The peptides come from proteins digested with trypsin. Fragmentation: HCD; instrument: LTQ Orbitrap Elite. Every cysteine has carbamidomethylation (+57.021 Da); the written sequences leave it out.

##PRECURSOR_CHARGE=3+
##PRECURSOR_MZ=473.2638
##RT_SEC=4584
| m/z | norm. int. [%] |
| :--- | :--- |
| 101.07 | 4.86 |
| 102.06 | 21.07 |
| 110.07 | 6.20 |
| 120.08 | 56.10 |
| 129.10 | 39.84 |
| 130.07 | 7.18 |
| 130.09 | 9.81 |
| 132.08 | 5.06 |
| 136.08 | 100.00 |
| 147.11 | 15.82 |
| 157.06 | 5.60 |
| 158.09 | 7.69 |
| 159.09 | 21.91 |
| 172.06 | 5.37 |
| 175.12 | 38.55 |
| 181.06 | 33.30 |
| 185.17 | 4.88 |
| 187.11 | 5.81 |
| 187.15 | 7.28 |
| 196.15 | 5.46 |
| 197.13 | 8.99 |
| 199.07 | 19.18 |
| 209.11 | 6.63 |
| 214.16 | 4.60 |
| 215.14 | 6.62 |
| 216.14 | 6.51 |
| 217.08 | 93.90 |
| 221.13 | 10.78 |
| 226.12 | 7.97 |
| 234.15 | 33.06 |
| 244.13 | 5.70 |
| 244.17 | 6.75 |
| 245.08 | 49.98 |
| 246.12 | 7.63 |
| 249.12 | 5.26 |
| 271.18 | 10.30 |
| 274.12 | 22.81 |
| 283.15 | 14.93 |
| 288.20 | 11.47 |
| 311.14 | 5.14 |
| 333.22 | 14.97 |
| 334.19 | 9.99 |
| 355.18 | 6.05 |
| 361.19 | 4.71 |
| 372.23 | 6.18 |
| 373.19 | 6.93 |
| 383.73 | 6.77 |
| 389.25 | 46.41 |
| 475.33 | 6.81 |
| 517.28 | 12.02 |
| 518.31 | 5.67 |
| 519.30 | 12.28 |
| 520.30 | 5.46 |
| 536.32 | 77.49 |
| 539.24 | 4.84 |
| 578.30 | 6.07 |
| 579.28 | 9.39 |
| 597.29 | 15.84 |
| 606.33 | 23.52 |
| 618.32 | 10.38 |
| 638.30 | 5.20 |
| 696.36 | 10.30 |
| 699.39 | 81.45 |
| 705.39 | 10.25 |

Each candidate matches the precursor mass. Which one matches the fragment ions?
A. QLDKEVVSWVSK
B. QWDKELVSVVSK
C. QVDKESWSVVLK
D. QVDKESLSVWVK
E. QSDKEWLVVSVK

Final answer: A, QLDKEVVSWVSK.

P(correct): 99%
Peak assignments:
| m/z | ion |
|---|---|
| 129.10 | y1-H2O |
| 234.15 | y2 |
| 606.33 | y5 |
| 159.09 | immonium W |
| 102.06 | immonium E |
| 597.29 | b5-NH3 |
| 147.11 | y1 |
| 333.22 | y3 |
| 519.30 | y4 |
| 696.36 | b6-NH3 |
| 705.39 | y6 |
| 130.09 | y1-NH3 |
| 216.14 | y2-H2O |
| 101.07 | a1 |
| 214.16 | a2 |